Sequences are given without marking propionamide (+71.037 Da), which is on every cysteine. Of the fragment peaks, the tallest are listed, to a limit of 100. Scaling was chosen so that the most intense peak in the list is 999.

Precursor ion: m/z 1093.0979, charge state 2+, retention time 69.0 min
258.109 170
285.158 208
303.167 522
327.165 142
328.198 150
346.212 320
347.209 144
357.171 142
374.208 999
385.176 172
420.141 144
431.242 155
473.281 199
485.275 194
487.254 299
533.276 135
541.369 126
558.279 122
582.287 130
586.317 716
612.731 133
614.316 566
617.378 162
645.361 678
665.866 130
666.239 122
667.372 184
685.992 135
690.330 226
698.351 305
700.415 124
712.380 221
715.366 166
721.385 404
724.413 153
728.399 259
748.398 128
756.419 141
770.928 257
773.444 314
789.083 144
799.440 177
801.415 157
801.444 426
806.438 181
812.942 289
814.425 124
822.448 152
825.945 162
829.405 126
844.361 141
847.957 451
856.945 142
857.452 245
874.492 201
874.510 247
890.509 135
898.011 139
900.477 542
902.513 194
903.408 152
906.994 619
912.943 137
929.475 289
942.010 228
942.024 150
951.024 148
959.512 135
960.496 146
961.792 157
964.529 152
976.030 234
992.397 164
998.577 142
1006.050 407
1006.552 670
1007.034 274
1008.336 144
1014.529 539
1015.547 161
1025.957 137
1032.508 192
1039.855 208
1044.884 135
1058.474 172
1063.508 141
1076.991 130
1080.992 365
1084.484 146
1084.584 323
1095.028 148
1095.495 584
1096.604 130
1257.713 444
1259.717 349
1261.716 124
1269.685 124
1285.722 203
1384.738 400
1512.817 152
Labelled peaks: none made
Peptide matches: unassigned
Precursor neutral mass: 2184.181 Da

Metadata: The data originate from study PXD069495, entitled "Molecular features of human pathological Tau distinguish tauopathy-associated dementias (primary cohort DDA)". The sample analysed here came from Homo sapiens. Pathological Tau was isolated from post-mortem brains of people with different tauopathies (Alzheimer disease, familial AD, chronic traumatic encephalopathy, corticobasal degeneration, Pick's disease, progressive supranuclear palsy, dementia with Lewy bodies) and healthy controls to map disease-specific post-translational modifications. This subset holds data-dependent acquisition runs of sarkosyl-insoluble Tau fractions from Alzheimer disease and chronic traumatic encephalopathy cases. Experimental condition: material: cerebral cortex; clinical group: chronic traumatic encephalopathy; extract: sarkosyl-insoluble fraction. The peptides result from digestion with trypsin. What were the spectra measured on? timsTOF Pro.